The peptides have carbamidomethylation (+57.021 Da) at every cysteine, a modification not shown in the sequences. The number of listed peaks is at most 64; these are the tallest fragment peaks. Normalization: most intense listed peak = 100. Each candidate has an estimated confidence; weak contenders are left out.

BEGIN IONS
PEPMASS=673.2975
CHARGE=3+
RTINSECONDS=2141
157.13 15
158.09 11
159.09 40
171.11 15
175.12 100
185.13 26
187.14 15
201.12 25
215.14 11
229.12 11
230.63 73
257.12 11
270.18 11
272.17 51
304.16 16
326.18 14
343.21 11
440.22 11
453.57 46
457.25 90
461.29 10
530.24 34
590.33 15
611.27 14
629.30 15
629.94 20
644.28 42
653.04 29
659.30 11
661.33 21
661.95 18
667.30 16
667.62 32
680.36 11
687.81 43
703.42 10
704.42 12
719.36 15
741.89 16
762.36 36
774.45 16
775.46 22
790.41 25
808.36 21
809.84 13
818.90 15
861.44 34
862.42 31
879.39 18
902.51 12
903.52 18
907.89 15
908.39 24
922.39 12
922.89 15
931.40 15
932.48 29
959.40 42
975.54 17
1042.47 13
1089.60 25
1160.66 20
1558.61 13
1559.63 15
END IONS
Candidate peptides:
  WGREDWEYAYSDRER [0.90]
Chemical formula: C89H120N26O29
Calculated monoisotopic mass: 2016.8715 Da
Cleavages seen: 7 of 14
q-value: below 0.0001
Protein's organism: Frankia alni
Peak assignments:
* 158.09 = y1-NH3
* 159.09 = imm W
* 175.12 = y1
* 230.63 = y3^2
* 304.16 = y2
* 530.24 = y8^2
* 611.27 = y14^3
* 644.28 = b5
* 667.30 = p-H2O^3
* 667.62 = p-NH3^3
* 687.81 = y10^2
* 808.36 = y6-NH3
* 809.84 = y12^2
* 879.39 = y7-NH3
* 907.89 = y14-NH3^2
* 908.39 = y14-NH3^2 iso1
* 922.39 = b14^2
* 922.89 = b14^2 iso1
* 959.40 = b7
* 1042.47 = y8-NH3
* 1558.61 = b12

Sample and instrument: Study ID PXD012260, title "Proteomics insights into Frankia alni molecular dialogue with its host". The specimen is from Frankia alni ACN14a. Experimental condition: strain: ACN14a. The digestion used trypsin. MS instrument: Q Exactive.